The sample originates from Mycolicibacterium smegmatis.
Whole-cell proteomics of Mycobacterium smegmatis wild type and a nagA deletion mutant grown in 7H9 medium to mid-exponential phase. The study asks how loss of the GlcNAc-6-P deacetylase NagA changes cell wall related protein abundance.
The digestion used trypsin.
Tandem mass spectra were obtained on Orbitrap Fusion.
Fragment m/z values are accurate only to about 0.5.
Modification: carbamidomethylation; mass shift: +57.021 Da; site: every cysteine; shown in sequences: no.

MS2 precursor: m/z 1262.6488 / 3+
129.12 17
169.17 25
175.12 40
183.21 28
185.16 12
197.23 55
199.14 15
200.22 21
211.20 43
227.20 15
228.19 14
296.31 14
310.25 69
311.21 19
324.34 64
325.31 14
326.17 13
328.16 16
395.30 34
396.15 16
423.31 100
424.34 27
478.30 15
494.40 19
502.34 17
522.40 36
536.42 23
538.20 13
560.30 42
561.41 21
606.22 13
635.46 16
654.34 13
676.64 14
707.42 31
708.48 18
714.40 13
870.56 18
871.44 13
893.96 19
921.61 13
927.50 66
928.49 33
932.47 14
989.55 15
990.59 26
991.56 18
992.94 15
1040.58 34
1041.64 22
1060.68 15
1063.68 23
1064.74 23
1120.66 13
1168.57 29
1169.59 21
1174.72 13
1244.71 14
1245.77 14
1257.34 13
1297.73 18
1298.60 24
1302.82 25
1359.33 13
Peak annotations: 175.12 = y1 +R; 560.30 = y5; 707.42 = y6 +F; 870.56 = y7 +Y; 927.50 = y8 +G; 1040.58 = y9 +L; 1168.57 = y10 +Q; 1297.73 = y11 +E; 197.23 = b2 +VP; 310.25 = b3 +L; 423.31 = b4 +I; 522.40 = b5 +V; 635.46 = b6 +L; 1063.68 = b10; 169.17 = a2; 395.30 = a4; 494.40 = a5; 424.34 = b4 M+1; 561.41 = y5 M+1; 708.48 = y6 M+1; 871.44 = y7 M+1; 928.49 = y8 M+1; 1041.64 = y9 M+1; 1169.59 = y10 M+1
Peptide call: VPLIVLSANRPYEM[Oxidation]LGTGANQTFEQLGYFGTQVR, probability 0.90
Modifications: oxidation on M14; Chemical formula: C170H265N45O51S; Matched intensity: 53%; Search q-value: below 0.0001; Protein: 2-succinyl-5-enolpyruvyl-6-hydroxy-3-cyclohexene-1-carboxylate synthase (menD, A0QRG5); Location: 98-131